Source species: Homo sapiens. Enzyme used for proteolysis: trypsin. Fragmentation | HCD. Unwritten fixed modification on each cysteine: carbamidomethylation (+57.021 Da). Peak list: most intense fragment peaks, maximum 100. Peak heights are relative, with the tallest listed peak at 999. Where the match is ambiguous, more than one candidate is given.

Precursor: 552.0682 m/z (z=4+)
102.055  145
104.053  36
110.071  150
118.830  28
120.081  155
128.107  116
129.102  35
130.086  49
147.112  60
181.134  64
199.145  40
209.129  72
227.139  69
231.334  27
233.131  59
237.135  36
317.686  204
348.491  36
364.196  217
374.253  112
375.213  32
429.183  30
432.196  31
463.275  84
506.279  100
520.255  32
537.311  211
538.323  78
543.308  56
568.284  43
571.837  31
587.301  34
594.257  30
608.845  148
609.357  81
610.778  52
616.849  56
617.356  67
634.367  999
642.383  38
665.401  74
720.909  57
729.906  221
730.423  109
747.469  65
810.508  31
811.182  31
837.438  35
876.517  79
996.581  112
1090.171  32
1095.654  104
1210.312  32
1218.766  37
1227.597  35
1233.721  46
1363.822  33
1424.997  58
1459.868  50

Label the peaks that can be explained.
y1 +K (147.112), y3 +AR (374.253), y4 +Y (537.311), y5 +P (634.367), y5^2 (317.686), b2 +[Acetyl]-LA (227.139), b3 +H (364.196), b4 +V (463.275), b11^2 (608.845), b13^2 +LE (729.906), y1-H2O (129.102), y1-NH3 (130.086), y6-NH3 (730.423), y11-H2O^2 (642.383), b2-H2O (209.129), b13-H2O^2 (720.909), a1 (128.107), a2 (199.145), internal HV (237.135), imm. E (102.055), imm. H (110.071)

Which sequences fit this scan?
[Acetyl]-LAHVGEVRAQLLELPYARK (high, 99%)

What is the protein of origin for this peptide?
Serpin B9 (SERPINB9, P50453), residues 206 to 224.

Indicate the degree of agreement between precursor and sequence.
Using the theoretical m/z of 552.0680, one obtains an error of +0.3 ppm.